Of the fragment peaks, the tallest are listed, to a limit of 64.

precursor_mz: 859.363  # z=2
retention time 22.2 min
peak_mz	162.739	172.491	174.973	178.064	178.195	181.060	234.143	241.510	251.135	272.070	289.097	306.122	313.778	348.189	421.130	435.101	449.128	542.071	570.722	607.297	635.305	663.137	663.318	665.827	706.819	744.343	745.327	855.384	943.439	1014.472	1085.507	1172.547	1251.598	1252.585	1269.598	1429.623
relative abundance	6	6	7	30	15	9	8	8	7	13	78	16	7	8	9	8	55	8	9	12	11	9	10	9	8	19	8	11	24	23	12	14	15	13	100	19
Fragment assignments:
1269.598  y12
289.097  b2
449.128  b3
943.439  y8
1014.472  y9
744.343  y6
1429.623  y13
1251.598  y12-H2O
1172.547  y11
272.070  b2-NH3
1252.585  y12-NH3
1085.507  y10
607.297  y5
855.384  y7-NH3
635.305  y12^2
421.130  a3
706.819  y13-NH3^2
348.189  y3
234.143  y2
Best hit: C[Carbamidomethyl]QC[Carbamidomethyl]PSAAAQHC[Carbamidomethyl]VNSK (0.99)
Formula: C66H108N24O24S3; Matched intensity: 72%; Bond coverage: 10 of 14; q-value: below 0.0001; Order not shown by the fragments: C1-Q2, A8-Q9, C11-V12, S14-K15

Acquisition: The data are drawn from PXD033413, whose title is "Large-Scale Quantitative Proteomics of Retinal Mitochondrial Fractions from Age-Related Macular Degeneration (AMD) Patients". This one is from Homo sapiens. The peptides come from proteins digested with trypsin. Instrument = Orbitrap Fusion Lumos.